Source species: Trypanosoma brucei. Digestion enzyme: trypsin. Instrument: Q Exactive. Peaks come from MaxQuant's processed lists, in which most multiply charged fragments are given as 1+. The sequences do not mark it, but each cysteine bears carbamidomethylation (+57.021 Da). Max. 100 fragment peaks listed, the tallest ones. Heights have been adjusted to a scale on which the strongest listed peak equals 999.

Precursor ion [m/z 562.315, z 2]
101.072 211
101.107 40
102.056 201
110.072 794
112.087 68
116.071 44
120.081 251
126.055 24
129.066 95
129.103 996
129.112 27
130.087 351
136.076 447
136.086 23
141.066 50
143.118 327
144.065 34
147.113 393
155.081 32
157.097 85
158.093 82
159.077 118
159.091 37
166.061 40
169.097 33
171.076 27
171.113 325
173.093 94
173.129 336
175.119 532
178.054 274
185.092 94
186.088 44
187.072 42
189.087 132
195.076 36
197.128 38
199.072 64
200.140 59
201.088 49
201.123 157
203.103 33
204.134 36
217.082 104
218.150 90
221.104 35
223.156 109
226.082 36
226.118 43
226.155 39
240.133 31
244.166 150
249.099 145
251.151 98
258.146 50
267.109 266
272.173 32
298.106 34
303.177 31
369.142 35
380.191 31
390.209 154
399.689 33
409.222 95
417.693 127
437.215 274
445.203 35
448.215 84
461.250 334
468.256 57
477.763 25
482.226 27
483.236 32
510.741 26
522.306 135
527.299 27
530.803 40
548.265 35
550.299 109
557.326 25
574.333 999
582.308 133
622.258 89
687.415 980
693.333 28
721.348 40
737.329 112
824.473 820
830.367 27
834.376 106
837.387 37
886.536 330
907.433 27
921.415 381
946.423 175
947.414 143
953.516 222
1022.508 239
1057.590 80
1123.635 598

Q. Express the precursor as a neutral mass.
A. 1122.615 Da, which is the difference m/z − 1.00728 multiplied by 2.

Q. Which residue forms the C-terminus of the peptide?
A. The residue is arginine (R).

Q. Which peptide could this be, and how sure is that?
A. AVEHILASQR
ID confidence: 0.99

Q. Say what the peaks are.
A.
y_5+ 574.333
y_6+ 687.415
y_7+ 824.473
immonium H 110.072
y_1+ 175.119
y_4+ 461.250
a_2+ 143.118
b_2+ 171.113
b_4+ 437.215
y_8+ 953.516
immonium Q 101.072
immonium E 102.056
y_3+ 390.209
a_5+ 522.306
b_5+ 550.299
a_4+ 409.222
y_1-NH3+ 158.093
immonium R-NH3 112.087
y_8-H2O++ 468.256
internal EHI 380.191
y_2+ 303.177

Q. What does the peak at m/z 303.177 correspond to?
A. The ion observed at m/z 303.177 is y_2+. It represents the last 2 residues (QR), charge 1+.

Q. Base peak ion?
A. At m/z 574.333: y_5+, corresponding to the last 5 residues (LASQR), charge 1+.

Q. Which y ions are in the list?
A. y1, y2, y3, y4, y5, y6, y7 and y8.

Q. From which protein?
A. Immunodominant antigen (Tb10.6k15.0710, Q38A11), residues 183 to 192.